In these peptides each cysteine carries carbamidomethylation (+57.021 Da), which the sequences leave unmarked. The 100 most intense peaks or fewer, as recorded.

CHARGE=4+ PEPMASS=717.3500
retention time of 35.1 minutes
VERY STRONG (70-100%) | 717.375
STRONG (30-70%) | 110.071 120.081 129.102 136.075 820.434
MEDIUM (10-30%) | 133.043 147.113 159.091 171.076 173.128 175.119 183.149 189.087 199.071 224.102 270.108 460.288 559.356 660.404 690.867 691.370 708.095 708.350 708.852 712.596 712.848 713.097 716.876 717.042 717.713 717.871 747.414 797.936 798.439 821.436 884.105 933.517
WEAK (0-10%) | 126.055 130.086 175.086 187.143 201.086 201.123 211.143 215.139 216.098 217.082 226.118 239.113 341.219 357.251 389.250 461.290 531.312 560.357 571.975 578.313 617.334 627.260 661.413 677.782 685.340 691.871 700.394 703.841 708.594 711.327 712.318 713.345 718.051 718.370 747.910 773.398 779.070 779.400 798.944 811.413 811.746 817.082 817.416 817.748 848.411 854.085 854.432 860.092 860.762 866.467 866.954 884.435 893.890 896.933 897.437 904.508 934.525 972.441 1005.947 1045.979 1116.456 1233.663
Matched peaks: 110.071 (H immonium); 120.081 (F immonium); 133.043 (C(cam) immonium); 173.128 (internal SL-28); 175.119 (y1); 187.143 (internal TL-28); 189.087 (a2); 199.071 (b2-18); 201.086 (internal AE); 201.123 (internal SL); 215.139 (internal TL); 217.082 (b2); 239.113 (internal HT); 270.108 (b3-18); 389.250 (y3); 460.288 (y4); 461.290 (y4 13C); 531.312 (y9^2+); 559.356 (y5); 560.357 (y5 13C); 617.334 (y11^2+); 627.260 (b11-18^2+); 660.404 (y6); 661.413 (y6 13C); 677.782 (b12-18^2+); 690.867 (y12^2+); 691.370 (y12^2+ 13C); 691.871 (y12^2+ 13C2); 712.596 (prec-18^4+); 712.848 (prec-17^4+); 713.097 (prec-17^4+ 13C); 713.345 (prec-17^4+ 13C2); 747.414 (y13^2+); 747.910 (y13^2+ 13C); 779.070 (y20^3+); 779.400 (y20^3+ 13C); 797.936 (y14^2+); 798.439 (y14^2+ 13C); 798.944 (y14^2+ 13C2); 817.082 (y21^3+); 817.416 (y21^3+ 13C); 817.748 (y21^3+ 13C2); 820.434 (y7); 821.436 (y7 13C); 860.092 (y22^3+); 866.467 (y15^2+); 893.890 (b16-18^2+); 933.517 (y8); 934.525 (y8 13C); 1116.456 (b10-18); 1233.663 (y11)
Match: ESAENCDKSLHTLFGDKLCTVATLR picked at isotope +1
Estimated confidence: likely, 75%
Alternative assignments: ESAEN(+0.98)CDKSLHTLFGDKLCTVATLR (unlikely, 10%)
A deamidated peptide is hard to tell from a heavier isotope of the unmodified one.
Source protein: Albumin (ALB, P02768)
Residues: 81-105
Taxon: Homo sapiens
Neutral mass: 2865.371 Da (M+1 peak)

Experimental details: The sample material stems from Homo sapiens. Sample details: material: urine; clinical group: healthy; extract: protein fraction (ultrafiltration retentate, digested); fraction: fraction 7-9; method: LC-MS/MS, Q Exactive. Which fragmentation method? HCD.